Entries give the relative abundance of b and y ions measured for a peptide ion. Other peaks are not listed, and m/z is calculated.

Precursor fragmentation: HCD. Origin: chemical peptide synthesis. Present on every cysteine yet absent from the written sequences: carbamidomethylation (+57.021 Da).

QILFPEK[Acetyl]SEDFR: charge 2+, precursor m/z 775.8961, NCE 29
175.119|10 [y(1)]
242.150|220 [b(2)]
322.187|220 [y(2)]
355.234|210 [b(3)]
437.214|20 [y(3)]
502.302|50 [b(4)]
525.249|290 [y(8)^2]
566.257|10 [y(4)]
598.783|100 [y(9)^2]
653.289|50 [y(5)]
823.394|60 [y(6)]
952.437|40 [y(7)]
1049.490|999 [y(8)]
1196.558|320 [y(9)]
1309.642|300 [y(10)]

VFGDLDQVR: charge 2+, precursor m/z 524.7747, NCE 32
175.119|60 [y(1)]
247.144|120 [b(2)]
274.187|20 [y(2)]
304.166|20 [b(3)]
402.246|90 [y(3)]
419.193|10 [b(4)]
475.241|50 [y(8)^2]
517.273|120 [y(4)]
630.357|210 [y(5)]
745.384|110 [y(6)]
802.405|999 [y(7)]
949.474|250 [y(8)]

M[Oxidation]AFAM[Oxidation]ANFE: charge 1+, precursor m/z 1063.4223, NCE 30
219.080|939 [b(2)]
295.129|150 [y(2)]
366.148|999 [b(3)]
437.185|519 [b(4)]
584.221|340 [b(5)]
627.244|250 [y(5)]
655.258|150 [b(6)]
698.281|140 [y(6)]
769.301|170 [b(7)]

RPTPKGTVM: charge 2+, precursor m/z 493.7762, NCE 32
150.058|773 [y(1)]
249.127|856 [y(2)]
254.161|488 [b(2)]
355.209|701 [b(3)]
369.716|785 [b(7)^2]
419.251|856 [b(8)^2]
580.357|999 [b(5)]
632.344|345 [y(6)]
637.378|630 [b(6)]
738.426|939 [b(7)]
830.444|262 [y(8)]
837.494|214 [b(8)]

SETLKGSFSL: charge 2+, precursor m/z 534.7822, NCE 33
132.102|979 [y(1)]
217.082|999 [b(2)]
219.134|919 [y(2)]
318.130|430 [b(3)]
366.202|50 [y(3)]
431.214|80 [b(4)]
510.256|30 [y(5)]
616.330|130 [b(6)]
638.351|589 [y(6)]
703.362|310 [b(7)]
751.435|220 [y(7)]
850.430|210 [b(8)]
852.483|829 [y(8)]
937.463|120 [b(9)]

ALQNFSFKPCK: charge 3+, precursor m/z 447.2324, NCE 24
147.113|30 [y(1)]
185.128|288 [b(2)]
307.143|15 [y(2)]
313.187|15 [b(3)]
340.183|30 [y(5)^2]
383.699|45 [y(6)^2]
404.196|242 [y(3)]
457.234|76 [y(7)^2]
514.255|288 [y(8)^2]
532.291|76 [y(4)]
578.284|999 [y(9)^2]
634.826|136 [y(10)^2]
679.360|76 [y(5)]
766.392|136 [y(6)]
913.460|91 [y(7)]
1027.503|45 [y(8)]

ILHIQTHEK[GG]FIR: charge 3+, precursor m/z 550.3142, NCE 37
175.119|661 [y(1)]
227.175|176 [b(2)]
288.203|162 [y(2)]
364.234|573 [b(3)]
435.271|397 [y(3)]
472.259|441 [y(6)^2]
522.783|367 [y(7)^2]
586.812|367 [y(8)^2]
643.354|823 [y(9)^2]
677.409|720 [y(4)]
711.884|676 [y(10)^2]
806.452|999 [y(5)]
943.511|587 [y(6)]
1044.558|778 [y(7)]
1172.617|940 [y(8)]
1285.701|235 [y(9)]

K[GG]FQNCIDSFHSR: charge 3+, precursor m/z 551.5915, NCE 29
175.119|120 [y(1)]
200.109|60 [y(3)^2]
262.151|160 [y(2)]
273.643|60 [y(4)^2]
316.661|80 [b(4)^2]
317.159|130 [y(5)^2]
374.672|90 [y(6)^2]
390.214|100 [b(2)]
396.677|80 [b(5)^2]
399.210|200 [y(3)]
431.214|50 [y(7)^2]
511.230|110 [y(8)^2]
518.272|140 [b(3)]
546.278|190 [y(4)]
568.251|80 [y(9)^2]
633.310|440 [y(5)]
696.312|30 [b(10)^2]
705.815|100 [y(11)^2]
748.337|999 [y(6)]
792.346|240 [b(5)]
861.421|170 [y(7)]
1021.452|60 [y(8)]
1135.495|50 [y(9)]

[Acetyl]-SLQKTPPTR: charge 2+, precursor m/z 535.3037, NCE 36
175.119|100 [y(1)]
235.640|30 [y(4)^2]
243.134|110 [b(2)]
350.211|40 [y(6)^2]
371.193|60 [b(3)]
373.219|80 [y(3)]
414.240|20 [y(7)^2]
470.272|999 [y(4)]
470.782|30 [y(8)^2]
499.287|10 [b(4)]
571.320|729 [y(5)]
600.335|120 [b(5)]
699.415|569 [y(6)]
827.473|200 [y(7)]
940.557|10 [y(8)]